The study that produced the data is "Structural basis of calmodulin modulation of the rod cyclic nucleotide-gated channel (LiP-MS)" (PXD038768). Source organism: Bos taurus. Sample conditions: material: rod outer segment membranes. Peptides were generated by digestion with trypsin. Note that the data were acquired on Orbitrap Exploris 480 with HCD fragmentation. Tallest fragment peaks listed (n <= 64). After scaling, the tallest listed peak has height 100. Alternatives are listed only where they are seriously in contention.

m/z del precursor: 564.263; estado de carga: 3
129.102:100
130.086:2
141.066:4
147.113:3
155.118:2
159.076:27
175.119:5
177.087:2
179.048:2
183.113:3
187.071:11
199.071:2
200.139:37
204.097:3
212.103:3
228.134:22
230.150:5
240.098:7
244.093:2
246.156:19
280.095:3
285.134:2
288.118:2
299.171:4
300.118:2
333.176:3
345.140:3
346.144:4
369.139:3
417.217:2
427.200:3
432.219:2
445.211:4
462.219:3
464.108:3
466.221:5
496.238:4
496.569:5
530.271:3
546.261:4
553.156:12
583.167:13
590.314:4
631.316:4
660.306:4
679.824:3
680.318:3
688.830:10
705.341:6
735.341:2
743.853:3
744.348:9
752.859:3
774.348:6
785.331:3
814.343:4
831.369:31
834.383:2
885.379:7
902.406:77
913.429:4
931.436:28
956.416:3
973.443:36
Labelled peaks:
147.11 y(1) +K
333.18 y(3) +GE
462.22 y(4) +E
590.31 y(5) +K
705.34 y(6) +D
834.38 y(7) +E
931.44 y(8) +P
466.22 y(8)²⁺
530.27 y(9)²⁺ +K
631.32 y(11)²⁺ +TT
688.83 y(12)²⁺ +D
752.86 y(13)²⁺ +Q
187.07 b(2) +DA
129.10 y(1)-H2O
130.09 y(1)-NH3
913.43 y(8)-H2O
679.82 y(12)-H2O²⁺
680.32 y(12)-NH3²⁺
743.85 y(13)-H2O²⁺
744.35 y(13)-NH3²⁺
159.08 a(2)
345.14 internal-QDT
Leading candidate: DAQDTTKPEDKEGEK
Conf.: almost certain
Modified residues: none; Intensity explained: 39%; Bonds covered: 11 of 14; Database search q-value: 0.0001; Taxon: Bos taurus; Neutral mass: 1689.767 Da; Residues whose order the peaks leave open: D1-A2, G13-E14